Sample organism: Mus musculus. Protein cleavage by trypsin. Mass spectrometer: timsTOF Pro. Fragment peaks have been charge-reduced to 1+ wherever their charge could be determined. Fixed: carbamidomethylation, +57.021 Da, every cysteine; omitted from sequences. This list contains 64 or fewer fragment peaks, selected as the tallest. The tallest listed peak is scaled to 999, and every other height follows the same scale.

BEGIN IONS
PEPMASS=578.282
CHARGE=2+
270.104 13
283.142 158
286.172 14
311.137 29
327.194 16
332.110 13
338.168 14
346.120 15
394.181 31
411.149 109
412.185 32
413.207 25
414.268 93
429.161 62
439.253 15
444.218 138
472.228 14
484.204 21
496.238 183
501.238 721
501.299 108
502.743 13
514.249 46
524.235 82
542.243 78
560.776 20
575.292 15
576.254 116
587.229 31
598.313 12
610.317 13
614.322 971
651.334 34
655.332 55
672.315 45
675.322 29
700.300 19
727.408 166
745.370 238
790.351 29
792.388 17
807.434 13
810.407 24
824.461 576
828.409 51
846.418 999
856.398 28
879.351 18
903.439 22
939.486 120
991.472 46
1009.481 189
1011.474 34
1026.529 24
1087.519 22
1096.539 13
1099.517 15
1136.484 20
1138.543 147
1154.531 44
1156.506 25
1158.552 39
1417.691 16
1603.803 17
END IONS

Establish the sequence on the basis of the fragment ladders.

Neutral mass 1154.549 Da (precursor m/z 578.282, 2+).

y ions: C-terminus first, starting mass water plus a proton (19.018):
y? 444.218: +425.200 = a gap, not read here
y? 501.238: +57.020 = G
y? 614.322: +113.084 = L/I
y? 727.408: +113.086 = L/I
y? 824.461: +97.053 = P
y? 939.486: +115.025 = D
y? 1026.529: +87.043 = S
What is left from the last y ion to MH+: 129.03 = E

From the N-terminus, the b series, with one proton (1.007) as its origin:
b? 332.110: +331.103 = a gap, not read here
b? 429.161: +97.051 = P
b? 542.243: +113.082 = L/I
b? 655.332: +113.089 = L/I

Combined: ESDPLLG[425.200 Da]. These steps give only the mass of each gap. L = Leu or Ile.

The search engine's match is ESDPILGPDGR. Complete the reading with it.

425.200: PDGR, 425.202 by calculation
Calculated mass 1154.557 Da; observed 1154.549 Da.

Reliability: 99%
Fragment assignments:
* 332.11 = b3
* 411.15 = b4-H2O
* 429.16 = b4
* 439.25 = int(DPIL)
* 444.22 = y4
* 501.24 = y5
* 514.25 = a5
* 524.24 = b5-H2O
* 542.24 = b5
* 614.32 = y6
* 655.33 = b6
* 727.41 = y7
* 807.43 = y8-NH3
* 824.46 = y8
* 939.49 = y9
* 1009.48 = y10-NH3
* 1026.53 = y10